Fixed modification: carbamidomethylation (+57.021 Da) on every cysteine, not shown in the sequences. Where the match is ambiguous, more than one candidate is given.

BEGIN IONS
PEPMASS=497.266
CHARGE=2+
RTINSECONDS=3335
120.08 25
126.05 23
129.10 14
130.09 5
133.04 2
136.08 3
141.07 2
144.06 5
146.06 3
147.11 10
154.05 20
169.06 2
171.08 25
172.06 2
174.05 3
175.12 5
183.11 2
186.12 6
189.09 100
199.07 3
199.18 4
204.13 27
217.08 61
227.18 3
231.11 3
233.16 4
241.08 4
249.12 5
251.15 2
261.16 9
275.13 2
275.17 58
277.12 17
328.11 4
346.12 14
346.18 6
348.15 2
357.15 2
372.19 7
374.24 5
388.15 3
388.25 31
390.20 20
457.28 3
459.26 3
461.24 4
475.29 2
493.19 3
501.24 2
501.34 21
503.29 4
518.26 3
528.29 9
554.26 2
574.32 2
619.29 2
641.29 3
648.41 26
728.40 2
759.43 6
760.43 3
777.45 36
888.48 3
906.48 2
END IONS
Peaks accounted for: y1 (147.11) | y2 (204.13) | y3 (275.17) | y4 (388.25) | y5 (501.34) | y6 (648.41) | y7 (777.45) | b2 (217.08) | b3 (346.12) | b4 (493.19) | y1-H2O (129.10) | y1-NH3 (130.09) | y2-H2O (186.12) | y7-H2O (759.43) | y7-NH3 (760.43) | y8-H2O (888.48) | b2-H2O (199.07) | b3-H2O (328.11) | a2 (189.09) | int. LI-CO (199.18) | int. LI (227.18) | int. FL-CO (233.16) | int. EF-CO (249.12) | int. FL (261.16) | int. EF (277.12) | int. EFL-H2O (372.19) | int. FLI (374.24) | int. EFL (390.20) | int. EFLI (503.29) | Imm-F (120.08)
Proposed sequence: SEEFLIAGK (confidence 99%)
Modifications: none
Formula: C45H72N10O15
Theoretical neutral mass: 992.5179 Da
Backbone bonds with an ion: 7 of 8
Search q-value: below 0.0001
Protein: Metalloproteinase inhibitor 1 (TIMP1, P01033)
Location: 103-111
Organism: Homo sapiens
Neutral mass: 992.517 Da

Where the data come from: In terms of species, the sample is from Homo sapiens. The sample: material: L-PRF conditioned medium; extract: conditioned medium, 3 kDa ultrafiltration. The digestion used trypsin. The measurements used LTQ Orbitrap Elite as the mass spectrometer and HCD for fragmentation.